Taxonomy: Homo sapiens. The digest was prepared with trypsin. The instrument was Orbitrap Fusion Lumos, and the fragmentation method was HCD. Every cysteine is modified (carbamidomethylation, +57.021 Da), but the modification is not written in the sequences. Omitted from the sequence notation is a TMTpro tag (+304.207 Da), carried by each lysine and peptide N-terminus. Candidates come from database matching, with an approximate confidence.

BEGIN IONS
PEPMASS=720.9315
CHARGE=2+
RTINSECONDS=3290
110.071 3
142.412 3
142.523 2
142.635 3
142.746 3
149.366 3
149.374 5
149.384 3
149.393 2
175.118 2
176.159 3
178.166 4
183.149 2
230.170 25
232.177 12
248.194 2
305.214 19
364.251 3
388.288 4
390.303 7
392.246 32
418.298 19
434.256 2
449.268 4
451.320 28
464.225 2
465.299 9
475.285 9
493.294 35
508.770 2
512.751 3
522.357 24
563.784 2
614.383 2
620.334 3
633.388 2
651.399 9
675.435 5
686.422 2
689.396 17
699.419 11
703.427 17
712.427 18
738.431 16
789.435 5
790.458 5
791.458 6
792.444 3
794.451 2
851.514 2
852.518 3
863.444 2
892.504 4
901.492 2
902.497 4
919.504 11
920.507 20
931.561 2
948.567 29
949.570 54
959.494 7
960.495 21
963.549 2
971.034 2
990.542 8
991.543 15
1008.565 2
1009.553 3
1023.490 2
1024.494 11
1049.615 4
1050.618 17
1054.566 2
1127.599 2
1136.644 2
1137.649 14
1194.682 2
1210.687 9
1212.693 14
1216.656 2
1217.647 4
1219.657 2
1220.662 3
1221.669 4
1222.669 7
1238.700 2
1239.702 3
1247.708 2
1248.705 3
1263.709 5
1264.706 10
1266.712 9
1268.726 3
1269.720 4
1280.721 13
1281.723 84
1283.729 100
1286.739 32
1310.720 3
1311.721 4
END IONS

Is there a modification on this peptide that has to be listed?
No modification to report.

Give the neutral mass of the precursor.
Applying (m/z − 1.00728) × 2 yields 1439.848 Da.

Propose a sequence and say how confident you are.
STPLSEAK (confidence 0.99)

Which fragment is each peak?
[(451.320, "y1"), (522.357, "y2"), (651.399, "y3"), (738.431, "y4"), (851.514, "y5"), (948.567, "y6"), (1049.615, "y7"), (392.246, "b1"), (493.294, "b2"), (703.427, "b4"), (790.458, "b5"), (919.504, "b6"), (990.542, "b7"), (633.388, "y3-H2O"), (475.285, "b2-H2O"), (901.492, "b6-H2O"), (364.251, "a1"), (465.299, "a2"), (675.435, "a4"), (305.214, "cleaved tag")]

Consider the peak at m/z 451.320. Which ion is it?
The peak at m/z 451.320 is the ion y1, which here means the last residue (K), charge 1+.

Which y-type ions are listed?
y1, y2, y3, y4, y5, y6 and y7.

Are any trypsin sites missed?
The peptide contains none.